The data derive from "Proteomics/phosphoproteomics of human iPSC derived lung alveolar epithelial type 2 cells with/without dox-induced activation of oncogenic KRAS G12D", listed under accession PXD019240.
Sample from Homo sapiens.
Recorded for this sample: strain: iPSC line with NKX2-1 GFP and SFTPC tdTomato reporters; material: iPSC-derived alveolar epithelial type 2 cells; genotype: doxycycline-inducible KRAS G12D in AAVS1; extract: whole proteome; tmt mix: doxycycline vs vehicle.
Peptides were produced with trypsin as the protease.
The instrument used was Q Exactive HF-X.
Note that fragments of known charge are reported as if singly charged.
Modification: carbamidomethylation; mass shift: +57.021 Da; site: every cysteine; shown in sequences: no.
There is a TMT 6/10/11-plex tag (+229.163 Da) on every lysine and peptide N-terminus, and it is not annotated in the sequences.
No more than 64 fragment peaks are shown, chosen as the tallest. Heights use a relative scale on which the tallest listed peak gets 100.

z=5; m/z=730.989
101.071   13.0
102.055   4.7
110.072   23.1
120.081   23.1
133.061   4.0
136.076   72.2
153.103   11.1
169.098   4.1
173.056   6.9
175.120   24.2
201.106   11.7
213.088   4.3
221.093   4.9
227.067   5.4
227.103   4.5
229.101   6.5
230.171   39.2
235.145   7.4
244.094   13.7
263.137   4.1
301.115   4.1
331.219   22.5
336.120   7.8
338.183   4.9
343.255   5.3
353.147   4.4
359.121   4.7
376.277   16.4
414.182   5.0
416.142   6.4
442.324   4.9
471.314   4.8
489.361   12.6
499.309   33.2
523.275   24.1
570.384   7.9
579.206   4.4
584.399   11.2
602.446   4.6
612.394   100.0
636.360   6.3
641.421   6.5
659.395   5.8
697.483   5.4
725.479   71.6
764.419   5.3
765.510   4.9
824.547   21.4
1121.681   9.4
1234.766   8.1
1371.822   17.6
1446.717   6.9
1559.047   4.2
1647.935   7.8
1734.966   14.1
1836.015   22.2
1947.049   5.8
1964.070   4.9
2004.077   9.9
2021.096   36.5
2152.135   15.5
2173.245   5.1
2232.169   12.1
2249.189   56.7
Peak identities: 175.12 [y1 +R]; 523.28 [y4 +PNH]; 636.36 [y5 +L]; 764.42 [y6 +Q]; 1121.68 [y7 +K]; 1234.77 [y8 +L]; 1371.82 [y9 +H]; 1647.94 [y11 +FE]; 1734.97 [y12 +S]; 1836.02 [y13 +T]; 1964.07 [y14 +Q]; 2021.10 [y15 +G]; 2152.14 [y16 +M]; 2249.19 [y17 +P]; 331.22 [b1 +T]; 499.31 [b3 +PA]; 612.39 [b4 +L]; 725.48 [b5 +I]; 824.55 [b6 +V]; 1947.05 [y14-NH3]; 2004.08 [y15-NH3]; 2232.17 [y17-NH3]; 471.31 [a3]; 584.40 [a4]; 697.48 [a5]; 169.10 [internal PA]; 173.06 [internal GD]; 201.11 [internal PM-CO]; 213.09 [internal DP]; 221.09 [internal YG]; 229.10 [internal PM]; 235.15 [internal VY-CO]; 244.09 [internal DQ]; 263.14 [internal VY]; 301.12 [internal GDQ]; 336.12 [internal YGD]; 359.12 [internal DQD]; 414.18 [internal FEH]; 416.14 [internal GDQD]; 101.07 [immonium Q]; 102.06 [immonium E]; 110.07 [immonium H]; 120.08 [immonium F]; 136.08 [immonium Y]; 230.17 [whole tag]
Ranking:
  TPALIVYGDQDPMGQTSFEHLKQLPNHR: 99%
Mods: only the fixed ones
Formula: C157[13C]8H258N42[15N]2O47S
Theoretical neutral mass: 3649.9081 Da
Backbone bonds with an ion: 19 of 27
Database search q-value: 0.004
Neutral mass: 3649.909 Da